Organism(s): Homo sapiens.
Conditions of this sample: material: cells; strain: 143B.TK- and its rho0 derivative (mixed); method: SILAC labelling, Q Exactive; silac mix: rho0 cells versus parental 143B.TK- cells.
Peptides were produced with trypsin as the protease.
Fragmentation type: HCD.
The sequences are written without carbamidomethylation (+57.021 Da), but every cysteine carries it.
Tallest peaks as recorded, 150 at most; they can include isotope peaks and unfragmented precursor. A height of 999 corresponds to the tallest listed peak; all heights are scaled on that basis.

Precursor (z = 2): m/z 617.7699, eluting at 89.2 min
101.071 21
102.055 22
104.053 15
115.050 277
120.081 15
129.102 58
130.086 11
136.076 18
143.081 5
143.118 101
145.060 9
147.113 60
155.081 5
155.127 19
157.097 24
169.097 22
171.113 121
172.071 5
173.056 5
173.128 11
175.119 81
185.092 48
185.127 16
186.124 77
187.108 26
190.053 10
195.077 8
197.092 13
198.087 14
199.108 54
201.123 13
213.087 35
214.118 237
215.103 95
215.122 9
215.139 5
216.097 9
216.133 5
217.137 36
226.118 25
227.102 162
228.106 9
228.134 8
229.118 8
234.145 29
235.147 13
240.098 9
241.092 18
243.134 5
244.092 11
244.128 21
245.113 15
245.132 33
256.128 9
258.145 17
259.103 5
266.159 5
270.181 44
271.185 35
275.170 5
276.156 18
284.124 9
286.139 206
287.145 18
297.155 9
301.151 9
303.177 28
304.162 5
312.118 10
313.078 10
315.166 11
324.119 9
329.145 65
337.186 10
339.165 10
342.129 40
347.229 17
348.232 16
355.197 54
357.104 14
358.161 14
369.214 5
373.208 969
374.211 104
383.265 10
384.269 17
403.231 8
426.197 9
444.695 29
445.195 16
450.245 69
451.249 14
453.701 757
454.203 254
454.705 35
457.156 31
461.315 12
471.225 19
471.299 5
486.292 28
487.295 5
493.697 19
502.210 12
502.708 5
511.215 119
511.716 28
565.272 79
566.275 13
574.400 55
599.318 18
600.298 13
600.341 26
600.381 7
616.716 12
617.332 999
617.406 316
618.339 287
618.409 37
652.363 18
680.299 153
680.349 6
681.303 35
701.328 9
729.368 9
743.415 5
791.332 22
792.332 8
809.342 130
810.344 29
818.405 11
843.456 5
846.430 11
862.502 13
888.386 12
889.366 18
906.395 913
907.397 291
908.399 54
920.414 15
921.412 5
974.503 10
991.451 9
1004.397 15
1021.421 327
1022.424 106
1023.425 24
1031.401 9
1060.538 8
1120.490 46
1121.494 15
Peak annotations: 175.119 y1+, 303.177 y2+, 450.245 y3+, 565.272 y4+, 680.299 y5+, 809.342 y6+, 906.395 y7+, 453.701 y7++, 1021.421 y8+, 511.215 y8++, 1120.490 y9+, 115.050 b1+, 214.118 b2+, 329.145 b3+, 426.197 b4+, 791.332 y6-H2O+, 888.386 y7-H2O+, 889.366 y7-NH3+, 444.695 y7-H2O++, 1004.397 y8-NH3+, 502.210 y8-H2O++, 186.124 a2+, 301.151 a3+, 185.092 int(DP-CO), 187.108 int(VD-CO), 199.108 int(PE-CO), 213.087 int(DP), 215.103 int(VD), 227.102 int(PE), 324.119 int(DPE-H2O), 342.129 int(DPE), 457.156 int(DPED), 101.071 immonium Q, 102.055 immonium E, 120.081 immonium F, 215.122 b2+ M+1, 228.106 int(PE) M+1, 445.195 y7-H2O++ M+1, 451.249 y3+ M+1, 454.203 y7++ M+1, 454.705 y7++ M+2, 502.708 y8-H2O++ M+1, 511.716 y8++ M+1, 566.275 y4+ M+1, 681.303 y5+ M+1, 792.332 y6-H2O+ M+1, 810.344 y6+ M+1, 907.397 y7+ M+1, 908.399 y7+ M+2, 1022.424 y8+ M+1, 1023.425 y8+ M+2, 1121.494 y9+ M+1
Leading candidate: [Carbamyl]-AVDPEDDFQR
Reliability: very high
Mods: carbamylation on the N-terminus
Calculated monoisotopic mass: 1233.5262 Da
Error: -0.8 ppm
Share of listed intensity explained: 53%
Protein match: Probable rRNA-processing protein EBP2 (EBNA1BP2, Q99848)
Precursor neutral mass: 1233.525 Da